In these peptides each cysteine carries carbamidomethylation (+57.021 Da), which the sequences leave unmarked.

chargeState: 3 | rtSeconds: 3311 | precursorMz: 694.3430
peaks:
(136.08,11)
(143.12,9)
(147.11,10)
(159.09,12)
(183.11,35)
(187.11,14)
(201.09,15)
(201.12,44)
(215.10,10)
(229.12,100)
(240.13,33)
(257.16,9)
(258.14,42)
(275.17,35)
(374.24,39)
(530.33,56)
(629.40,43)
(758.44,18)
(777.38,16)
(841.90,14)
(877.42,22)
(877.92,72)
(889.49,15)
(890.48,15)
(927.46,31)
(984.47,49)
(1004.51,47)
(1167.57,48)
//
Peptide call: IDVAEEEKYDMEVK[Formyl]VQK
Confidence in the match: probable, 90%
Other candidates: none
Precursor mass error: +1.8 ppm | Explained intensity: 78% | Bond coverage: 14 of 16 | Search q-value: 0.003 | Neutral mass: 2080.007 Da | Residues whose order the peaks leave open: E6-K8
Peak annotations: b_2 229.12 | y_4 530.33 | y_16++ 984.47 | y_9 1167.57 | y_8 1004.51 | a_2 201.12 | y_5 629.40 | y_2-NH3 258.14 | y_3 374.24 | y_2 275.17 | y_14++ 877.42 | y_6 758.44 | y_12++ 777.38 | y_7 889.49 | y_7 M+1 890.48 | internal-AE 201.09 | y_13++ 841.90 | internal-DV-CO 187.11 | imm Y 136.08 | internal-DV 215.10 | y_1 147.11 | y_2-H2O 257.16

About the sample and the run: The sample material stems from Mus musculus. Conditions of this sample: material: soleus muscle fiber sarcoplasm, laser-microdissected; extract: tryptic digest. Proteolytic enzyme: trypsin. Recorded on Q Exactive.